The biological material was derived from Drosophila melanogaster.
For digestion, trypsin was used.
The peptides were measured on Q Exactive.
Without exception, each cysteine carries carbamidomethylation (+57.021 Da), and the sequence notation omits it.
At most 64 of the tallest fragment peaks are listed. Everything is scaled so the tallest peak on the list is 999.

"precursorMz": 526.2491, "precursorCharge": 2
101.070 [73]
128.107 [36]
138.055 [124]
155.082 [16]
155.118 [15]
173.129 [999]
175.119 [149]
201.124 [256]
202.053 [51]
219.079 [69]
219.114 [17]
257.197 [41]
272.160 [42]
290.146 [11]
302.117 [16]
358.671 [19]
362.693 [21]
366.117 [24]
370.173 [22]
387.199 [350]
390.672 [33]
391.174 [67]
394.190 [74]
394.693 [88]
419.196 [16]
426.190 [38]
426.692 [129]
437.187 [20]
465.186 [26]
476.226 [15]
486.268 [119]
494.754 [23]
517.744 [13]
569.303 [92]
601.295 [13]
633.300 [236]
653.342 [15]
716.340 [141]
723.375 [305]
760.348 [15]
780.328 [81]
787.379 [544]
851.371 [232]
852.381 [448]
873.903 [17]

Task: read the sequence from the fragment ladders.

A precursor at m/z 526.2491 with charge 2+ means a neutral mass of 1050.484 Da.

y ladder, read from the C-terminal end, beginning with water plus a proton (19.018):
y1 175.119: +156.101 = R
y2 290.146: +115.027 = D
y3 387.199: +97.053 = P
y4 486.268: +99.069 = V
y5 633.300: +147.032 = M(+15.99)
y7 851.371: +218.071 = a gap that fits A + M(+15.99), or M + S (order open)
Delta (MH+ - last y): 200.12 = a gap that fits L/I + S, or T + V (order open)

We read the b series from the N-terminus, starting from a proton (1.007):
b2 201.124: +200.117 = a gap that fits L/I + S, or T + V (order open)
b3 272.160: +71.036 = A
b4 419.196: +147.036 = M(+15.99)

What the steps support is (200.117 Da)AM(ox)M(ox)VPDR; they leave the rest open.

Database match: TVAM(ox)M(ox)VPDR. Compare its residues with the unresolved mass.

TV weighs 200.116, for the gap of 200.117.
The peptide's calculated mass is 1050.484 Da.

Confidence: almost certain
What each peak is: a2 173.129, y1 175.119, b2 201.124, int(AM(ox)) 219.079, b3 272.160, y2 290.146, y6-CH4SO++ 358.671, int(AM(ox)M(ox)) 366.117, y3-NH3 370.173, y3 387.199, y6++ 390.672, y7-CH4SO++ 394.190, b4 419.196, y7++ 426.190, int(VAM(ox)M(ox)) 465.186, y4 486.268, y5-CH4SO 569.303, y5 633.300, y6-CH4SO 716.340, y7-CH4SO 787.379, y7 851.371